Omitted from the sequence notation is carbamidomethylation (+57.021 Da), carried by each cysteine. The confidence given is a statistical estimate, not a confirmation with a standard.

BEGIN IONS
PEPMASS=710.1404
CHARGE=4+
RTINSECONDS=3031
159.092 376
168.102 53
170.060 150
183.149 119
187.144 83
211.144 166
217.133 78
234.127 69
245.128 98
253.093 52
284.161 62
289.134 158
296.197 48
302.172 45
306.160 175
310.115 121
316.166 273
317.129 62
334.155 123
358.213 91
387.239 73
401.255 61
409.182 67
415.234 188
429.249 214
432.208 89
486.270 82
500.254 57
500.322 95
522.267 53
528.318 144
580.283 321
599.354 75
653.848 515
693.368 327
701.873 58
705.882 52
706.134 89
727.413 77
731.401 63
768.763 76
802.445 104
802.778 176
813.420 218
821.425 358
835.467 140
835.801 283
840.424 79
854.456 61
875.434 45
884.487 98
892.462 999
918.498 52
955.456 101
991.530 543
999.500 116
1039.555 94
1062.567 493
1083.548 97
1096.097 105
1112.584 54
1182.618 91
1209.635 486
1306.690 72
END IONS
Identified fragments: 840.424 y6; 955.456 y7; 1083.548 y8; 1182.618 y9; 854.456 y14²⁺; 918.498 y15²⁺; 1039.555 y17²⁺; 693.368 y17³⁺; 1096.097 y18²⁺; 768.763 y19³⁺; 802.445 y20³⁺; 835.467 y21³⁺; 884.487 y22³⁺; 334.155 b2; 306.160 a2; 705.882 prec-NH3⁴⁺; 159.092 W immonium; 706.134 prec-NH3⁴⁺ isotope; 802.778 y20³⁺ isotope; 835.801 y21³⁺ isotope
Best match: WFVTILNQKQVQAVVKDYKLCEK
Certainty: very strong
PTMs: only the fixed ones; Elemental formula: C131H209N33O35S; Calculated monoisotopic mass: 2836.5310 Da; Error: +0.5 ppm; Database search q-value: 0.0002; Protein: Elongation factor 1-gamma (eEF1gamma, Q9NJH0); Location: 186-208; Taxon: Drosophila melanogaster; Neutral mass: 2836.532 Da; Residues whose order the peaks leave open: N7-Q8, Q10-V14, Y18-K23
Likely interfering peptide: LPFAVAQIGNSFR, 2+, precursor 710.39. Ions: 211.144 b2; 358.213 b3; 429.249 b4; 528.318 b5; 580.283 y5; 599.354 b6; 727.413 b7; 821.425 y7; 892.462 y8; 991.530 y9; 1062.567 y10; 1209.635 y11; 1306.690 y12

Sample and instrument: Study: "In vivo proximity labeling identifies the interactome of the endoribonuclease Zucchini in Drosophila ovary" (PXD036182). Organism(s): Drosophila melanogaster. Ovaries lysed in SDS, acetone precipitated, urea denatured, reduced, alkylated, trypsin digested; biotinylated peptides enriched on streptavidin beads and eluted with acetonitrile/TFA; label-free LC-MS/MS on Orbitrap Eclipse. Recorded for this sample: material: ovary; extract: streptavidin-enriched biotinylated peptides. Enzyme: trypsin. Data were collected with HCD fragmentation on Orbitrap Eclipse.